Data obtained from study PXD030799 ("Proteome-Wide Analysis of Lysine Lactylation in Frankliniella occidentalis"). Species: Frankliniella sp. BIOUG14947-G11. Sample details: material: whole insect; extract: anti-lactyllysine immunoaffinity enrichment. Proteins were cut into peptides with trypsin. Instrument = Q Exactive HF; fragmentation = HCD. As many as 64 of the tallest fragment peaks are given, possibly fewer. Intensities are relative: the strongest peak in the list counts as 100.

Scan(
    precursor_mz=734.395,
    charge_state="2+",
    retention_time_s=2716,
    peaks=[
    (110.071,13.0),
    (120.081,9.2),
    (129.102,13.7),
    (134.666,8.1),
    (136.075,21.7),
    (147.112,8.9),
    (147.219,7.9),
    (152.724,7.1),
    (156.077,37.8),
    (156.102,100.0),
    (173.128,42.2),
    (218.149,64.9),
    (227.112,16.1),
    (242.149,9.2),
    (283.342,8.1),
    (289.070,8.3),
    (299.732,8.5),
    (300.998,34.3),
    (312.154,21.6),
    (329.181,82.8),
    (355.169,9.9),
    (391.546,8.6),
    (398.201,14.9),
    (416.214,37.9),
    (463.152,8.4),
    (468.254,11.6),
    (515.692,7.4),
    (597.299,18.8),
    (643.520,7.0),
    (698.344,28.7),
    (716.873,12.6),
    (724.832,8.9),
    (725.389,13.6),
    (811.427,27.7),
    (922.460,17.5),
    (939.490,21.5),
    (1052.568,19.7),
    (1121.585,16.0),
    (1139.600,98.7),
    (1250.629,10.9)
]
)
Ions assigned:
156.077 y1 +H
227.112 y2 +A
355.169 y3 +Q
468.254 y4 +L
597.299 y5 +E
698.344 y6 +T
811.427 y7 +L
939.490 y8 +Q
1052.568 y9 +L
1139.600 y10 +S
329.181 b2 +K[Lactyl]Q
416.214 b3 +S
922.460 y8-NH3
1121.585 y10-H2O
1250.629 y11-NH3
312.154 b2-NH3
398.201 b3-H2O
173.128 a1
725.389 p-H2O²⁺
242.149 internal LQ
110.071 immonium H
Assignment: K[Lactyl]QSLQLTELQAH
Posterior probability: 0.90
Chemical formula: C63H106N18O22
Calculated monoisotopic mass: 1466.7729 Da
Share of listed intensity explained: 62%
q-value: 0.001
Precursor neutral mass: 1466.775 Da